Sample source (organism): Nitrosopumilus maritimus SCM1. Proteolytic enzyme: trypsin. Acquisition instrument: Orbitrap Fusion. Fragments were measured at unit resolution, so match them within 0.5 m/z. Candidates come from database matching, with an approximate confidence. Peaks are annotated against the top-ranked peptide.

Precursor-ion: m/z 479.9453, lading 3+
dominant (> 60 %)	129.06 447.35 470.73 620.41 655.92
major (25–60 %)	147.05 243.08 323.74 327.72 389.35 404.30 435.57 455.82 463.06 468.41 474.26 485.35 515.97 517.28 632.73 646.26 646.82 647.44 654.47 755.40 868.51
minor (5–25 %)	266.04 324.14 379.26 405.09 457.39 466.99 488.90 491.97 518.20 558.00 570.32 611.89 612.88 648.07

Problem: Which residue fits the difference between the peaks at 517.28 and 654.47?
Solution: The residue mass of histidine (H) is 137.06, which matches the gap of 137.19.

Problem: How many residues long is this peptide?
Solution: It has 13 residues.

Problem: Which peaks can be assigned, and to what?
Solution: 129.06 y_1-H2O+ or b_3++, 147.05 y_1+, 243.08 y_2-H2O+, 389.35 y_3+, 474.26 precursor-H2O+++, 517.28 y_4+, 570.32 b_6+, 646.82 b_12++, 654.47 y_5+, 755.40 y_6+, 868.51 y_7+

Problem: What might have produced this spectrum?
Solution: KAGAEIITHKQNK
ID confidence: very high

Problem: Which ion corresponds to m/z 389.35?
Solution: The peak at m/z 389.35 is assigned to y_3+, which represents the last 3 residues (QNK), charge 1+.